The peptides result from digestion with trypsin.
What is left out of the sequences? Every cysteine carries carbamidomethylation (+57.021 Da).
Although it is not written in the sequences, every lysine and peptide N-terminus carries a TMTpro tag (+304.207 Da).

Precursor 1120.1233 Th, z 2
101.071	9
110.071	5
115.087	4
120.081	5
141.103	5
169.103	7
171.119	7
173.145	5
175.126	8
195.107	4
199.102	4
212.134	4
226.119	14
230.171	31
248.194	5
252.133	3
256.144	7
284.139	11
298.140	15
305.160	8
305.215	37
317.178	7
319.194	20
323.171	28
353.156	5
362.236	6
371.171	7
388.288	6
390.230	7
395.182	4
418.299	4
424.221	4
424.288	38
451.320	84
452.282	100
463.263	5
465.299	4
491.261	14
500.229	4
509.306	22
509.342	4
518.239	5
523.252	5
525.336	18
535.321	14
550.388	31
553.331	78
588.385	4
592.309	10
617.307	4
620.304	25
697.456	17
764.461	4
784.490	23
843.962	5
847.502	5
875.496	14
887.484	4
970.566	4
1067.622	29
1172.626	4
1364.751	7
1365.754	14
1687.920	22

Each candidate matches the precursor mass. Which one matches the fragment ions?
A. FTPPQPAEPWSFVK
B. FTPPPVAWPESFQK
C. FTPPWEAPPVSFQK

Chosen: A (FTPPQPAEPWSFVK).

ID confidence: high, 99%
Marked peaks: {"451.320": "y1", "550.388": "y2", "697.456": "y3", "784.490": "y4", "970.566": "y5", "1067.622": "y6", "1364.751": "y9", "843.962": "y12 2+", "452.282": "b1", "553.331": "b2", "875.496": "b5", "1172.626": "b8", "535.321": "b2-H2O", "424.288": "a1", "525.336": "a2", "847.502": "a5", "226.119": "int. PQ", "256.144": "int. PW-CO", "284.139": "int. PW", "298.140": "int. PAE", "323.171": "int. PPQ", "371.171": "int. PWS", "424.221": "int. TPPQ", "491.261": "int. PPQPA", "518.239": "int. PWSF", "523.252": "int. PQPAE", "617.307": "int. PWSFV", "620.304": "int. PPQPAE", "101.071": "imm Q", "120.081": "imm F", "305.215": "intact tag"}